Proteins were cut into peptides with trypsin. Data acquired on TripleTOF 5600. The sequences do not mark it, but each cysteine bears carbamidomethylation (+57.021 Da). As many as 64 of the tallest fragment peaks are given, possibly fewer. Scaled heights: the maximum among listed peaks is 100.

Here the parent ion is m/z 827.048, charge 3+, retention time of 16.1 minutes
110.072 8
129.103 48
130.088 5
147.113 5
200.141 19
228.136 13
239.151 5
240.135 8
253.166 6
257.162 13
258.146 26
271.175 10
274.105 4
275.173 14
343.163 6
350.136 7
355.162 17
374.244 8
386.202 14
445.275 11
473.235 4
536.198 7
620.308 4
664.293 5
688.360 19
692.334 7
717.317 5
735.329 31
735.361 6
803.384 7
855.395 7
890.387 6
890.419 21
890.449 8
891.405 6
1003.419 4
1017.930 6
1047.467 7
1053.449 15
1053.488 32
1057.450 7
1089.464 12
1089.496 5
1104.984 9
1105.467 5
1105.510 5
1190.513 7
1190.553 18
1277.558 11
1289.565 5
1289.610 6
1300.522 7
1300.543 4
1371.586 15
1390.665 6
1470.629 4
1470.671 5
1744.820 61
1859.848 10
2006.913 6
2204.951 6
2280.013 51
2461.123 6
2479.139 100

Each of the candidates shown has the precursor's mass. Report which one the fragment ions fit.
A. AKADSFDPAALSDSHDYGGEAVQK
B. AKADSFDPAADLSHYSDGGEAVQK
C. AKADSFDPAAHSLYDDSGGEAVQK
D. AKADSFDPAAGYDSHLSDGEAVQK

AKADSFDPAADLSHYSDGGEAVQK, candidate B.

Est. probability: 99%
Explained peaks: 2479.139 precursor, 1744.820 y_17, 2280.013 y_22, 129.103 y_1-H2O, 1053.488 y_10, 735.329 b_7, 258.146 y_2-NH3, 890.419 y_9, 200.141 b_2, 688.360 y_7, 1190.553 y_11, 355.162 int(DPAA), 1053.449 b_21++, 275.173 y_2, 386.202 b_4, 257.162 y_2-H2O, 228.136 int(VQ), 445.275 y_4, 1277.558 y_12, 271.175 b_3, 1859.848 y_18, 1104.984 y_21++, 110.072 immonium H, 240.135 int(PAA), 374.244 y_3, 1047.467 y_20++, 803.384 y_8, 350.136 int(DSF), 2006.913 y_19, 1289.610 b_13, 2204.951 b_22, 1017.930 b_20++, 1390.665 y_13, 253.166 b_3-H2O, 130.088 y_1-NH3, 147.113 y_1, 1089.496 b_11, 717.317 b_7-H2O, 620.308 b_6, 274.105 int(ADS), 473.235 b_5